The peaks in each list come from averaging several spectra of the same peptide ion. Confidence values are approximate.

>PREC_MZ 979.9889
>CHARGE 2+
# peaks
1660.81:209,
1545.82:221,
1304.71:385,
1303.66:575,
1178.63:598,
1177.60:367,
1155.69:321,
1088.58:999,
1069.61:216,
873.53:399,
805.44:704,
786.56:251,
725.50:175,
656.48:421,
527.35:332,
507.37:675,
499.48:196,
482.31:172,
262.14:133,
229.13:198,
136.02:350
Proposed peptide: GKLDLESEPWPSISDSAK
Certainty: 0.90
Mods: none
Elemental formula: C86H135N21O31
Residues the ladder does not order: G1-L3, S7-W10, P11-I13, S14-K18
Identified fragments: 499.48 is a5; 507.37 is y5; 527.35 is b5; 656.48 is b6; 725.50 is b7-H2O; 786.56 is y8-H2O; 1069.61 is y10-H2O; 1155.69 is b10; 1303.66 is y12; 1304.71 is y12 isotope; 1545.82 is y14; 1660.81 is y15

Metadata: Taxonomy: Zea mays. Acquired with HCD fragmentation. Fragment masses are of low resolution, good to about 0.5 m/z.